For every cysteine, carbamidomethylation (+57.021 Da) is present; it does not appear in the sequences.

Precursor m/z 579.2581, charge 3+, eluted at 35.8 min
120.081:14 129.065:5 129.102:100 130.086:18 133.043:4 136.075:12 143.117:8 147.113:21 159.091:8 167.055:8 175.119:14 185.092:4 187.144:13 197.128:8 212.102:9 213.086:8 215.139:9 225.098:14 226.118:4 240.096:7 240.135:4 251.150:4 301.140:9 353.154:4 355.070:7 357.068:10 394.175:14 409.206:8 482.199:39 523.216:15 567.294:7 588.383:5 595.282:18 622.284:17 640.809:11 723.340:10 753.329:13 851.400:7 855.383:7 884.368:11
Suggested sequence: HSAGELQQMMVECSK at M+1 (90%)
PTMs: only the fixed ones; Chemical formula: C69H115N21O25S3; Calculated monoisotopic mass: 1733.7535 Da; Intensity explained: 60%; Backbone bonds with an ion: 11 of 14; Organism: Homo sapiens; Order taken from the database: H1-S2, A3-G4, C13-S14
Annotated peaks: 129.102 -> y1-H2O, 482.199 -> b5, 147.113 -> y1, 595.282 -> b6, 130.086 -> y1-NH3, 622.284 -> y5, 523.216 -> y4, 225.098 -> b2, 394.175 -> y3, 753.329 -> y6, 884.368 -> y7, 723.340 -> b7, 851.400 -> b8, 133.043 -> immonium C(cam), 353.154 -> b4

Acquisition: The sample was prepared from Homo sapiens. Conditions of this sample: clinical group: rheumatoid arthritis; material: CD56+ NK cells; treatment: tocilizumab; time: 4 months; method: LC-MS/MS Q Exactive. The digesting enzyme was trypsin. MS/MS fragmentation: HCD.